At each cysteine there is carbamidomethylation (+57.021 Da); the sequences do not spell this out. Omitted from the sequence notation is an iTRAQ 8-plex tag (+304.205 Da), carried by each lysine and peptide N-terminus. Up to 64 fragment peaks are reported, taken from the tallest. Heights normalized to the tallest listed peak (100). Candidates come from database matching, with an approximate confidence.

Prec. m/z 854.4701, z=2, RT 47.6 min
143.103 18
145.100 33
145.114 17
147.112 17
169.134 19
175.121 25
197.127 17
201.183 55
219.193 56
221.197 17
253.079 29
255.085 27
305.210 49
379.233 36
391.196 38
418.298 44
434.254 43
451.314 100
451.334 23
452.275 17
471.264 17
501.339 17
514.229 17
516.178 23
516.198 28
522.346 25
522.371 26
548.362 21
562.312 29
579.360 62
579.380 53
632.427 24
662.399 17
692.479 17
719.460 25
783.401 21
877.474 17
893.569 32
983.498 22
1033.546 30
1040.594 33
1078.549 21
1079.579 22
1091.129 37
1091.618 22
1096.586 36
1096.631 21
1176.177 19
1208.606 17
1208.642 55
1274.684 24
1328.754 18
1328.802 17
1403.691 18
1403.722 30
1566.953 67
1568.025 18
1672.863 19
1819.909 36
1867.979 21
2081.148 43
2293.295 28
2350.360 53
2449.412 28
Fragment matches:
mz,ion
175.121,y1 +R
391.196,y3 +SE
1033.546,y9
1274.684,y11 +QI
434.254,b1 +E
562.312,b2 +Q
877.474,b5 +IMA
Rank 1: EQIMALLVDSER
Match probability: 90%
Other candidates: none in contention
Modifications: only the fixed ones
Calculated mass: 1706.9180 Da
Mass error: +4.5 ppm
Share of listed intensity explained: 11%
Backbone bonds with an ion: 6 of 11
Taxon: Arachis hypogaea
Neutral mass: 1706.926 Da
Order not shown by the fragments: M4-A5, L6-D9, S10-E11

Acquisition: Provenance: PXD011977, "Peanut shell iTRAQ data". The origin of the sample is Arachis hypogaea. The sample: run type: fraction series; material: shell; extract: high-pH reversed-phase peptide fraction; itraq channels: mixed treatment conditions. Proteins were subjected to digestion with trypsin. Instrument of acquisition: TripleTOF 5600.